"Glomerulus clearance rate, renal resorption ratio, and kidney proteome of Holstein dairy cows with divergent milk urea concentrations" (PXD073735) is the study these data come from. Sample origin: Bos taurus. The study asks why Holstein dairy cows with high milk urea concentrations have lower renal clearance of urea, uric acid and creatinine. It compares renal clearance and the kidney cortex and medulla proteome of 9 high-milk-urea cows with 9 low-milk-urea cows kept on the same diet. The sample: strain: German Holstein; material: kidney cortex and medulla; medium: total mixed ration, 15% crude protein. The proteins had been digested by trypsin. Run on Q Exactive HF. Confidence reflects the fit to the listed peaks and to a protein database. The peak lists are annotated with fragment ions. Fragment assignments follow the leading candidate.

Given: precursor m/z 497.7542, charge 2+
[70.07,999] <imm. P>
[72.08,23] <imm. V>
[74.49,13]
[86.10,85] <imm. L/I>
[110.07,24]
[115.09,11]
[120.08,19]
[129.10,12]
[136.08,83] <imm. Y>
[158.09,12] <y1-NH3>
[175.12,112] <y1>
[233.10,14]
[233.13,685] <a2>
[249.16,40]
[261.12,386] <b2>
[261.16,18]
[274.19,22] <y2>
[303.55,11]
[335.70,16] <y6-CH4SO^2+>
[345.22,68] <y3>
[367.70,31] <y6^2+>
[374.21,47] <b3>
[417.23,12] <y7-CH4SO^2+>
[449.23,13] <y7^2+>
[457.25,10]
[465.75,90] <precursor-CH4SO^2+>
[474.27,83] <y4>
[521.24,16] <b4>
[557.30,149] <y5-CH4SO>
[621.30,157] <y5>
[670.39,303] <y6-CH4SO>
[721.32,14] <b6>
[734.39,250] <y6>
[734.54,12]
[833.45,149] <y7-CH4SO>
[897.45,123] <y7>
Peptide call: PYLM(+15.99)EAVR
Estimated probability: 99%
Alternatives: none found
Mods: oxidation on M4; Formula: C44H71N11O13S; Monoisotopic mass: 993.4954 Da; Precursor mass error: -1.5 ppm; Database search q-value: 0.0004; Precursor neutral mass: 993.494 Da; Order taken from the database: none